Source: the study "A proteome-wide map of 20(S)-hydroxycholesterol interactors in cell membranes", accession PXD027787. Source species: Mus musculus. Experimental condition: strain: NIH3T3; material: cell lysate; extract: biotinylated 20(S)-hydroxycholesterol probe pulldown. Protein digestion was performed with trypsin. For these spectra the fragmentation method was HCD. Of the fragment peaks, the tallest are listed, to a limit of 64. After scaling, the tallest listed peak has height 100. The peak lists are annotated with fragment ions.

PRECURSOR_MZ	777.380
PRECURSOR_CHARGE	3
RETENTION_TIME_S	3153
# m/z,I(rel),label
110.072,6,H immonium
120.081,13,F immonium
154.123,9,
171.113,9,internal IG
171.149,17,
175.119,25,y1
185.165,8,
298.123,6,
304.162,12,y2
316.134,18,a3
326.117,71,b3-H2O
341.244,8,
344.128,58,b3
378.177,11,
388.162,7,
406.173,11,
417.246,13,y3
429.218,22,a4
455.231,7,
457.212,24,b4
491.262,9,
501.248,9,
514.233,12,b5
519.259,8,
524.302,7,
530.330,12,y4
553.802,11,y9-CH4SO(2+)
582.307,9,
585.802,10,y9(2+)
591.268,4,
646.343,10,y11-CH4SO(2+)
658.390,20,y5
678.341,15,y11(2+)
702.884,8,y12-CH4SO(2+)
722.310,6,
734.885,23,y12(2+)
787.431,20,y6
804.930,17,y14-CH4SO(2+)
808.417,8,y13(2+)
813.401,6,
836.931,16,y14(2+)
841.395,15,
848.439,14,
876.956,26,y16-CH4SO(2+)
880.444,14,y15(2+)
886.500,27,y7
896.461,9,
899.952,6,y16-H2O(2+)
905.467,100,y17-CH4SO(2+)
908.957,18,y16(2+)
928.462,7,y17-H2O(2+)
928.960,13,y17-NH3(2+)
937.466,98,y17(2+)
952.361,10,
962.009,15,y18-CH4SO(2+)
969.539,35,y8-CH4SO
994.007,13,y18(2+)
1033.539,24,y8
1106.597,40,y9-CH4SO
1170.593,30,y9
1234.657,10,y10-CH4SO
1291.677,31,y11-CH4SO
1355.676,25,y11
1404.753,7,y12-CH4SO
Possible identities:
1. C(pyrocam)TVIGGSGFLGQHM(ox)VEQLLER | 70%
Measured neutral mass: 2329.118 Da